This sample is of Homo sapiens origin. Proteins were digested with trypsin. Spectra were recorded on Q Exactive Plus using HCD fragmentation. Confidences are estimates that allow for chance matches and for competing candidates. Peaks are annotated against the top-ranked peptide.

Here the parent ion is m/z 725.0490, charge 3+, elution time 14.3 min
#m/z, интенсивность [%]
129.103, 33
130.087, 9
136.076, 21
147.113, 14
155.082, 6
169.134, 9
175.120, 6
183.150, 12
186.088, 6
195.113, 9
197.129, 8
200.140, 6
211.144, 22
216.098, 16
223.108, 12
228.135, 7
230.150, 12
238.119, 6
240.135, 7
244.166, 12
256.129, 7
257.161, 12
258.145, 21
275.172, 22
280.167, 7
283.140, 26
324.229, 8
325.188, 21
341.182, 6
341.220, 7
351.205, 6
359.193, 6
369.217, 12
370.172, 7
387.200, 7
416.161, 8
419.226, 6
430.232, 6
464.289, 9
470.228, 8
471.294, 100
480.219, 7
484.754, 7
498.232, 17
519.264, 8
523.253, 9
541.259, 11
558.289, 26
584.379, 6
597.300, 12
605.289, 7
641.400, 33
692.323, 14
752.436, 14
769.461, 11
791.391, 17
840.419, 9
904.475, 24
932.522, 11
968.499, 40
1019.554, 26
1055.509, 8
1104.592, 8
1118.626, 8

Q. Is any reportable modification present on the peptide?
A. No reportable modification.

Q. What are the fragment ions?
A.
- 147.113: y1 +K
- 275.172: y2 +Q
- 471.294: y4 +PV
- 584.379: y5 +L
- 641.400: y6 +G
- 769.461: y7 +Q
- 932.522: y8 +Y
- 1019.554: y9 +S
- 1118.626: y10 +V
- 230.150: b2 +TK
- 359.193: b3 +E
- 430.232: b4 +A
- 558.289: b5 +Q
- 840.419: b8 +PGQ
- 1055.509: b10 +SQ
- 129.103: y1-H2O
- 130.087: y1-NH3
- 257.161: y2-H2O
- 258.145: y2-NH3
- 752.436: y7-NH3
- 341.182: b3-H2O
- 541.259: b5-NH3
- 155.082: int PG
- 169.134: int PV-CO
- 183.150: int LP-CO
- 186.088: int GQ
- 197.129: int PV
- 200.140: int QV-CO
- 211.144: int LP
- 216.098: int QS
- 228.135: int QV
- 283.140: int QPG
- 325.188: int PVQ
- 370.172: int PGQS
- 498.232: int PGQSQ
- 597.300: int PGQSQV
- 136.076: imm Y

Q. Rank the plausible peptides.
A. TKEAQPGQSQVSYQGLPVQK, 0.99

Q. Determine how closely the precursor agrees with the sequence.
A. The theoretical m/z is 725.0464, which gives an error of +3.5 ppm.

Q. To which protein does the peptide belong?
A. Latent-transforming growth factor beta-binding protein 1 (LTBP1, Q14766), residues 511 to 530.

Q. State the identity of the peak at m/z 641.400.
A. That's y6 at m/z 641.400, in other words the last 6 residues (GLPVQK), charge 1+.